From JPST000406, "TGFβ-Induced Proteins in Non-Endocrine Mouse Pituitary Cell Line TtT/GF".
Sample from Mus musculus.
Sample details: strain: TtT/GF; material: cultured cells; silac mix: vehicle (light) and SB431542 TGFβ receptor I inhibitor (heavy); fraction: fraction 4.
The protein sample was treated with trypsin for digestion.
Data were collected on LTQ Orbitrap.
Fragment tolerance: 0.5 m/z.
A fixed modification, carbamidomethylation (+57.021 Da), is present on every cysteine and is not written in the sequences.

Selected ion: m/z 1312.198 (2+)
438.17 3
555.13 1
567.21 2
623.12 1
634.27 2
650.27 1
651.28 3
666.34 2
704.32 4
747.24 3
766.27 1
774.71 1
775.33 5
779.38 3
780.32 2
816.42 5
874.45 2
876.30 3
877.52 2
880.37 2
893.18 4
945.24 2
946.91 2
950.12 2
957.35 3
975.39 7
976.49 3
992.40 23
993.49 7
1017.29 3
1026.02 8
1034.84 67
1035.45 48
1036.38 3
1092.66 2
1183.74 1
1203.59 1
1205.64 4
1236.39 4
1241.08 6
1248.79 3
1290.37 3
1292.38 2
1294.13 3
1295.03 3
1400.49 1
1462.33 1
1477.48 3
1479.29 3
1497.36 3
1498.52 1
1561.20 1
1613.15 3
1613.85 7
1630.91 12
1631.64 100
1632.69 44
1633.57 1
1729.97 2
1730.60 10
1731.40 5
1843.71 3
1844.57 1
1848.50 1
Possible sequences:
#1 NVLLDPQLVPGGGASEMAVAHALTEK(+6) [near certain, 99%]
PTMs: a heavy SILAC label on K26 | Calculated mass: 2622.3783 Da | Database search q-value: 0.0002 | Taxon: Mus musculus | Precursor neutral mass: 2622.381 Da
Marked peaks: y5 567.21, b6-H2O 634.27, y6 704.32, y7 775.33, y17 2+ 816.42, y8 874.45, b8-NH3 876.30, b8 893.18, b9-NH3 975.39, b9-NH3 13C 976.49, b9 992.40, b9 13C 993.49, y21-H2O 2+ 1026.02, y21 2+ 1034.84, y22 2+ 1092.66, y15 1477.48, y17 1631.64, y17 13C 1632.69, y18 1730.60, y19 1843.71, y19 13C 1844.57